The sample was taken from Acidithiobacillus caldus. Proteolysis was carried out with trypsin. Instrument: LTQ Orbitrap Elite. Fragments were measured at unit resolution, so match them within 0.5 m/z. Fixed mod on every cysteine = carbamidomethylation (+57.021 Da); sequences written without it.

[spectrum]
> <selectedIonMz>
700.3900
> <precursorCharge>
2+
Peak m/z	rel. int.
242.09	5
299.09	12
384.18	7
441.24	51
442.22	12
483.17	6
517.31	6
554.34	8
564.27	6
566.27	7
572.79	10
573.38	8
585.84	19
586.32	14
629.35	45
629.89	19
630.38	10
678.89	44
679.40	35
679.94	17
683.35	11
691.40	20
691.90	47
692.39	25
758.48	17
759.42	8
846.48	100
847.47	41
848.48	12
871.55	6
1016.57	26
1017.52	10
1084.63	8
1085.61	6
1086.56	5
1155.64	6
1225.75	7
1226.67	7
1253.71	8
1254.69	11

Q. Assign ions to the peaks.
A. y7 = 846.48 | y9 = 1016.57 | y10^2 = 572.79 | y11^2 = 629.35 | b3 = 384.18 | b4 = 441.24 | b5 = 554.34 | b11 = 1253.71 | a11 = 1225.75 | precursor-H2O^2 = 691.40 | b4+i = 442.22 | y7+i = 847.47 | y9+i = 1017.52

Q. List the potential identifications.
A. [Carbamyl]-VLQGIPMSRVEK (fairly confident)

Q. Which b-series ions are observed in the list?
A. b3, b4, b5 and b11.